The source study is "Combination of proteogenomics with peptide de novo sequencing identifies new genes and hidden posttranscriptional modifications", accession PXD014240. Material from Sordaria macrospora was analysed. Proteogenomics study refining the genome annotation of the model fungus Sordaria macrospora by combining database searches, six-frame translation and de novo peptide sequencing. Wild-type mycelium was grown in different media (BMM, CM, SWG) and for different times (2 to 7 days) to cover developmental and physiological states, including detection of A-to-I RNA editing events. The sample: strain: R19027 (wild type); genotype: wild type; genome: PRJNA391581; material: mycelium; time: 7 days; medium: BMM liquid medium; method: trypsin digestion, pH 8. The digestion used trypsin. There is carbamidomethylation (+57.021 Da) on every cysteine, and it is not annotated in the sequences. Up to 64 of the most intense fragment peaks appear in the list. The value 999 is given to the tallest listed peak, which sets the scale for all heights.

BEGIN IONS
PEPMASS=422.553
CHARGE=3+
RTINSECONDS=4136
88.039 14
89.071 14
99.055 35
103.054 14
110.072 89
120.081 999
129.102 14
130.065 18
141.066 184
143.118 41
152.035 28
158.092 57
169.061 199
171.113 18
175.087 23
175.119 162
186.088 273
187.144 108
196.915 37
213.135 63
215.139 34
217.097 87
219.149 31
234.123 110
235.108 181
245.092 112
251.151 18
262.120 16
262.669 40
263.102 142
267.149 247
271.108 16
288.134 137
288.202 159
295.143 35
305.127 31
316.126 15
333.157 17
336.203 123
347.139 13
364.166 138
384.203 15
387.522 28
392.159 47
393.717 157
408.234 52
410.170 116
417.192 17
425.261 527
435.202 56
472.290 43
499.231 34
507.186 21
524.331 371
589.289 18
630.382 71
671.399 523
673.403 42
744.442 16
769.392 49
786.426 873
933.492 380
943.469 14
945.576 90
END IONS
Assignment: ANFFDFVHIR, probability 99%
Modifications: none; Molecular formula: C61H84N16O14; Monoisotopic mass: 1264.6353 Da; Bonds covered: 8 of 9; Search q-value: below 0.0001; Neutral mass: 1264.637 Da
Peaks accounted for: imm. F (120.081); y6 (786.426); y3 (425.261); y5 (671.399); y7 (933.492); y4 (524.331); b2 (186.088); int(FF-28) (267.149); b2-17 (169.061); int(FD-28) (235.108); y1 (175.119); y2 (288.202); y6^2 (393.717); int(FD) (263.102); y5^2 (336.203); int(FFD) (410.170); int(NF-28) (234.123); imm. H (110.072); y3^2 (213.135); a2 (158.092); y3-17 (408.234); y6-17 (769.392); y4^2 (262.669); int(FF) (295.143); int(DFVH) (499.231); int(HI) (251.151); y9-17^2 (589.289); b3 (333.157); int(NF) (262.120); b3-17 (316.126); int(FVH) (384.203); imm. D (88.039)